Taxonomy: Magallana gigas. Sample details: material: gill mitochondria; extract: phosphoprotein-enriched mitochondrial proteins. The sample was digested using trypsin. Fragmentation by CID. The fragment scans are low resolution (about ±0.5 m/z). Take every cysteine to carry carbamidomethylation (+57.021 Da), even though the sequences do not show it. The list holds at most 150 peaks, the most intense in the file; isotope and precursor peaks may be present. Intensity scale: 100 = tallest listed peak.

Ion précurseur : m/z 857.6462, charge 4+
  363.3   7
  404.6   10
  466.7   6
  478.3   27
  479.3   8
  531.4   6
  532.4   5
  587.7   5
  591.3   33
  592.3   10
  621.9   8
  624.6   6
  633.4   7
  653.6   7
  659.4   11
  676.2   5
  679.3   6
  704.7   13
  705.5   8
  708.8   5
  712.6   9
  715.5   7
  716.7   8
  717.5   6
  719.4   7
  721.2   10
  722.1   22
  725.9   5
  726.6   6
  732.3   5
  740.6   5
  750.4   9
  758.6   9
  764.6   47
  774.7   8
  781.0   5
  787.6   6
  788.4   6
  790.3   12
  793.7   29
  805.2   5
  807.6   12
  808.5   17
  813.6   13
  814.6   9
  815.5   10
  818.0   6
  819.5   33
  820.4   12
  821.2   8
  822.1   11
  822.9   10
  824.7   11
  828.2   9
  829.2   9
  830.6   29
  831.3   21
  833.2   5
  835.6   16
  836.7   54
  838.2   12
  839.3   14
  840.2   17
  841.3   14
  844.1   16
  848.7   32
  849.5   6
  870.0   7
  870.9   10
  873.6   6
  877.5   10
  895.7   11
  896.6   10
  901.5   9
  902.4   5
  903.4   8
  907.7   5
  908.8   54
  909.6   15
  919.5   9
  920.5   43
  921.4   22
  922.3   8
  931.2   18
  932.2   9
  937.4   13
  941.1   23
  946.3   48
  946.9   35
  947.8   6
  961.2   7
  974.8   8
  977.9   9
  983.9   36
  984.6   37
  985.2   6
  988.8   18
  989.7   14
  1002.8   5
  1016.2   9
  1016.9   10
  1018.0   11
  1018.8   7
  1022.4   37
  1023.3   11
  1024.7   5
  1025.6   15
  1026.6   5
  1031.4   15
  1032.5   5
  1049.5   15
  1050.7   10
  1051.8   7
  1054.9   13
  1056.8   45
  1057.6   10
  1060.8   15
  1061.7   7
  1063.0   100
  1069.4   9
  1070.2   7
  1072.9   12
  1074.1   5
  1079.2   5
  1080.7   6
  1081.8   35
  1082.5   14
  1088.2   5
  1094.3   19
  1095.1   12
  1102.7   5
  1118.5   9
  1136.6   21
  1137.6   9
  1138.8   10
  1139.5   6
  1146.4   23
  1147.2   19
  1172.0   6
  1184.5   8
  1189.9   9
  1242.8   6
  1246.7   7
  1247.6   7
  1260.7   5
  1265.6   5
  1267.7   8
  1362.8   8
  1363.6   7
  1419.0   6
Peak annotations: y3 363.3, y4 478.3, y4 M+1 479.3, y5 591.3, b21^3+ 764.6, y7 819.5, y7 M+1 820.4, b23^3+ 836.7, b15^2+ 838.2, b16^2+ 895.7, b25^3+ 908.8, y8 920.5, y8 M+1 921.4, b17^2+ 931.2, b27^3+ 983.9, b18^2+ 988.8, b28^3+ 1022.4, y9 1049.5, y9 M+1 1050.7, y29^3+ or y19^2+ 1063.0, b20^2+ 1081.8, y10 1136.6, y10 M+1 1137.6, b21^2+ 1146.4, b22^2+ 1189.9, y11-18 1247.6, y11 1265.6
Best hit: LQPRPPAEGVQKEDEDADGEESETDIIDDTK with an M+1 precursor
Probability: 70%
Next best: LQPRPPAEGVQ(deam)KEDEDADGEESETDIIDDTK, probability 15%; anything else, probability 15%
A deamidated peptide is hard to tell from a heavier isotope of the unmodified one.
Observed mass: 3426.556 Da (M+1 peak)